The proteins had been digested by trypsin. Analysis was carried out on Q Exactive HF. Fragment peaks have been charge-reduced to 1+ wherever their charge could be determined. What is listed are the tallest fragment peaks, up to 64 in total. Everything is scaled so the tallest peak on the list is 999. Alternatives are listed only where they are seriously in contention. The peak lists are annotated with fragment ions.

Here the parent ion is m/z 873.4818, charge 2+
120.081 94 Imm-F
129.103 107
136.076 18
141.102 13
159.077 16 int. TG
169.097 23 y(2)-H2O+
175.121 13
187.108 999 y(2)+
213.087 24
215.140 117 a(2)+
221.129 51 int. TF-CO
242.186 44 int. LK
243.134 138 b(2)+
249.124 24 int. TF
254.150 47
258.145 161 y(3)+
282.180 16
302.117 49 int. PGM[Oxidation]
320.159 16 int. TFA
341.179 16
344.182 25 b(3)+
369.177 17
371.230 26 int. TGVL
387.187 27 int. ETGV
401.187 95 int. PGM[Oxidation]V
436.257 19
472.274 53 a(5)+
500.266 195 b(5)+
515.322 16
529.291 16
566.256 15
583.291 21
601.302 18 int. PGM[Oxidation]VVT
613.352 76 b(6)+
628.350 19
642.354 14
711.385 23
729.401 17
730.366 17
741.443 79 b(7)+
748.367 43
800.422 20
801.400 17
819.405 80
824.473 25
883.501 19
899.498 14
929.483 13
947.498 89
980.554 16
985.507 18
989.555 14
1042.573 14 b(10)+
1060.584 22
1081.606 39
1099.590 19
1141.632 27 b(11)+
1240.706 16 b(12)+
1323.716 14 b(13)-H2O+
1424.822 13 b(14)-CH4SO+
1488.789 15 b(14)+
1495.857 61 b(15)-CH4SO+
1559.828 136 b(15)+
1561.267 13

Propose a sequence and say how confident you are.
IETGVLKPGM[Oxidation]VVTFAPA (confidence 90%); else IETGVLKP[Oxidation]GMVVTFAPA (confidence 10%)

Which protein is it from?
Elongation factor 1-alpha (BJF96_g9814, A0AA44WCG4), residues 280 to 296; number of other genes with the same peptide: 2.